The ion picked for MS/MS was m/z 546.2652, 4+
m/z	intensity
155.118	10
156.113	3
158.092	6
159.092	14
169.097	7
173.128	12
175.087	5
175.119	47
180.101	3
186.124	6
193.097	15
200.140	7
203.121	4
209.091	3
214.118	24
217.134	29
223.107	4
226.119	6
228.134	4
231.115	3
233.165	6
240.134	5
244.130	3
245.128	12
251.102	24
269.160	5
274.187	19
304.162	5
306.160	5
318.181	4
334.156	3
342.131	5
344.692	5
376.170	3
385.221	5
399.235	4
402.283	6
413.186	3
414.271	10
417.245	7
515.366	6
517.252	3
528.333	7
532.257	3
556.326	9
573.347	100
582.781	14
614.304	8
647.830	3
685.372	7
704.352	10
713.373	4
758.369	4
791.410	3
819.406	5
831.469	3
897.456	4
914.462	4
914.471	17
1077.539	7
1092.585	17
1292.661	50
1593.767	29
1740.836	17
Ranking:
1) GGVMPFWDKSYPEDIRER: confident
Modifications: none
Chemical formula: C98H144N26O29S
Bonds covered: 12 of 17
Source protein: S1 domain protein (BG04_2958, A0A0B6ANS3)
Protein's organism: Priestia megaterium
Neutral mass: 2181.032 Da
Order taken from the database: G1-V3, M4-P5, P12-E13, I15-R16
Ions assigned: y1 +R = 175.119, y2 +E = 304.162, y4 +IR = 573.347, y5^2 +D = 344.692, y7 +PE = 914.471, y8 +Y = 1077.539, y9^2 +S = 582.781, y10 +K = 1292.661, y11^2 +D = 704.352, y12 +W = 1593.767, y13 +F = 1740.836, b3 +GGV = 214.118, y1-17 = 158.092, y4-17 = 556.326, a3 = 186.124, internal-VM-28 = 203.121, internal-PF-28 = 217.134, internal-SY-28 = 223.107, internal-VM = 231.115, internal-DK = 244.130, internal-PF = 245.128, internal-SY = 251.102, internal-FW-28 = 306.160, internal-FW = 334.156, internal-PED = 342.131, internal-MPF = 376.170, internal-DIR = 385.221, internal-IRE = 399.235, imm. W = 159.092

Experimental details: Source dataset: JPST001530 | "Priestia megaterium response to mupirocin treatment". The sample derives from Priestia megaterium NBRC 15308 = ATCC 14581. The sample: strain: NBRC 15308 (ATCC 14581). Proteolysis was carried out with trypsin. The measurements were made on Q Exactive.